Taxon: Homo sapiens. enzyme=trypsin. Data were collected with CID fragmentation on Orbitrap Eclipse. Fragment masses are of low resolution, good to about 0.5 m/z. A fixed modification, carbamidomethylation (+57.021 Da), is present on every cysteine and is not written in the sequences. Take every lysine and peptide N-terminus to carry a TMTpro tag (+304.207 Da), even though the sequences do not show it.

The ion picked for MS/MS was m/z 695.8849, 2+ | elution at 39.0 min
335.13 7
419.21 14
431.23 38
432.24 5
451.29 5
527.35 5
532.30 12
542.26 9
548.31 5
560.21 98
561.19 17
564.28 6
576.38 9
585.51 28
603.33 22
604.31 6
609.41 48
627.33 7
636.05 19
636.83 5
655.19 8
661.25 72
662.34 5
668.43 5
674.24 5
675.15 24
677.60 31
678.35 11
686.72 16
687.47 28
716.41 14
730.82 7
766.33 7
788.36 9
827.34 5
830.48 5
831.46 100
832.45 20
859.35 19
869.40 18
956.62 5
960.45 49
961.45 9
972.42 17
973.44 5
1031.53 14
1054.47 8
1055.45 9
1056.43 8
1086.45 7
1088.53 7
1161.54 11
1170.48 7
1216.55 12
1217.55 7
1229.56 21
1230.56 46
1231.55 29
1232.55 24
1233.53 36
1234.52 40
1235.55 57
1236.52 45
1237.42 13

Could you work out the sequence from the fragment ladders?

For the precursor at m/z 695.8849 in charge state 2+, the neutral mass is 1389.755 Da.

Start at 19.018 (water plus a proton) and follow the y series from the C-terminus:
y? 431.23: +412.21 = a gap that this step does not resolve
y? 560.21: +128.98 = E
y? 675.15: +114.94 = D
y? 788.36: +113.21 = L/I
y? 859.35: +70.99 = A
y? 972.42: +113.07 = L/I
MH+ - last y ion: 418.34 = N with the terminal +304.21

Here is the b series, read from the N-terminus and starting from a proton (1.007):
b1 419.21: +418.20 = N with the terminal +304.21
b2 532.30: +113.09 = L/I
b3 603.33: +71.03 = A
b4 716.41: +113.08 = L/I
b5 831.46: +115.05 = D
b6 960.45: +128.99 = E
b7 1031.53: +71.08 = A
b8 1088.53: +57.00 = G
b9 1216.55: +128.02 = Q
From the final b ion to the whole peptide (MH+ minus water): 156.20 = R

The peptide comes out as NLALDEAGQR, calculated mass 1389.754 Da. The mass differences alone cannot distinguish L from I.

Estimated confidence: almost certain, 99%
Assigned peaks:
- b1, 419.21
- y4, 431.23
- y4 isotope, 432.24
- b2, 532.30
- y5-H2O, 542.26
- y5, 560.21
- y5 isotope, 561.19
- b3, 603.33
- b3 isotope, 604.31
- y6, 675.15
- prec-H2O++, 686.72
- b4, 716.41
- y7, 788.36
- b5, 831.46
- b5 isotope, 832.45
- y8, 859.35
- b6, 960.45
- b6 isotope, 961.45
- y9, 972.42
- y9 isotope, 973.44
- b7, 1031.53
- b8, 1088.53
- b9, 1216.55
- b9 isotope, 1217.55